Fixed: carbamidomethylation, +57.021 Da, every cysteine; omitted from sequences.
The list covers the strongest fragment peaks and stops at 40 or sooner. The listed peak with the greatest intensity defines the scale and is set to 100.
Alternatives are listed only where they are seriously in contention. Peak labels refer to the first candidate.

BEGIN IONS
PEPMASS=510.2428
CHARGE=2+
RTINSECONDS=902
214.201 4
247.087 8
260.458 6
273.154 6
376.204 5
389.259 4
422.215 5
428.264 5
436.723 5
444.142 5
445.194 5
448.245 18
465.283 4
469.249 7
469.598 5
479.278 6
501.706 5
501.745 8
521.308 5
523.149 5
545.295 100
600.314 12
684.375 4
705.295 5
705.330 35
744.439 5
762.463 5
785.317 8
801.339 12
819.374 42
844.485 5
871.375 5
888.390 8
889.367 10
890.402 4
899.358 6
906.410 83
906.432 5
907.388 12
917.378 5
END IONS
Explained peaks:
y7-NH3^2: 445.194
y4: 545.295
y5: 705.330
y6: 819.374
y7-H2O: 888.390
y7-NH3: 889.367
y7: 906.410
Candidates, best first:
  ISNCPICR	high, 98%
Monoisotopic mass: 1018.4688 Da
Precursor error: +2.2 ppm
Share of listed intensity explained: 58%
Backbone bonds with an ion: 4 of 7
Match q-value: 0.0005
Order taken from the database: P5-R8

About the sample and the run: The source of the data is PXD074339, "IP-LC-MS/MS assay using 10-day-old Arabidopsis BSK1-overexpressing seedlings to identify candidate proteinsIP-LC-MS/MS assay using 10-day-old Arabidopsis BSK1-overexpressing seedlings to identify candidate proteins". Sample source (organism): Arabidopsis thaliana. Recorded for this sample: material: seedlings; time: 10 days; extract: anti-GFP immunoprecipitation. Enzyme: trypsin. Acquired on timsTOF Pro with CID.